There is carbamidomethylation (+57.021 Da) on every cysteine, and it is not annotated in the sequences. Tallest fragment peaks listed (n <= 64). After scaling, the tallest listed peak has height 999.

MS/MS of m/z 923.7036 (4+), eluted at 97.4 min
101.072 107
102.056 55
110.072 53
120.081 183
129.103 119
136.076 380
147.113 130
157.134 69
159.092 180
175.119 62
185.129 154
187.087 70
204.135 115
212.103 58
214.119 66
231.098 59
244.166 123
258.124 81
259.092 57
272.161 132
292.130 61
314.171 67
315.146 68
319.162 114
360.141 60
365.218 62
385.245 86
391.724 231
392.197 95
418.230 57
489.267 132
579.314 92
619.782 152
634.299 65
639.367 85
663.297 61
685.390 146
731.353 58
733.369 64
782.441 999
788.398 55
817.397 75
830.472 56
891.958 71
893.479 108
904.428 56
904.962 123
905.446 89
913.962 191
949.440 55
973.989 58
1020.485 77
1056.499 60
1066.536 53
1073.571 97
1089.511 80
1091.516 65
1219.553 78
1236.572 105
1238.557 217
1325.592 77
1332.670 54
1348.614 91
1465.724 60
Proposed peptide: LAEPQLREENDLGLFGYWQTEEYQPPVAVDGK
Posterior probability: 90%
Mods: none | Bond coverage: 12 of 31 | Protein: DNA repair protein complementing XP-C cells (XPC, Q01831) | Protein's organism: Homo sapiens | Measured neutral mass: 3690.785 Da | Residues the ladder does not order: L1-A2, P4-G13, L14-G16, Y17-E22, Y23-Q24, P26-V27
Peak labels: [(782.44, "y8"), (136.08, "immonium Y"), (391.72, "y8 2+"), (120.08, "immonium F"), (159.09, "immonium W"), (185.13, "b2"), (685.39, "y7"), (489.27, "y5"), (147.11, "y1"), (129.10, "y1-H2O"), (204.14, "y2"), (319.16, "y3"), (893.48, "y9-NH3"), (101.07, "immonium Q"), (1073.57, "y10"), (579.31, "internal PPVAVD"), (891.96, "b16 2+"), (157.13, "a2"), (315.15, "internal WQ"), (314.17, "b3"), (733.37, "b13 2+"), (365.22, "internal PPVA"), (292.13, "internal YQ"), (360.14, "internal TEE"), (1465.72, "b13"), (231.10, "internal TE"), (259.09, "internal EE"), (418.23, "y4"), (102.06, "immonium E")]

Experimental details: The sample was sourced from Homo sapiens. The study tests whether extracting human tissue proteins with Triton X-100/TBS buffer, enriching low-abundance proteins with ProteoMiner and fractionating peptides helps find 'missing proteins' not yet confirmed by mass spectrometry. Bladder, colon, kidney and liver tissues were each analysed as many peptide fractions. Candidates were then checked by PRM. Recorded for this sample: material: bladder tissue; method: LC-MS/MS, Q Exactive HF. The digestion used trypsin. Fragmentation type: HCD.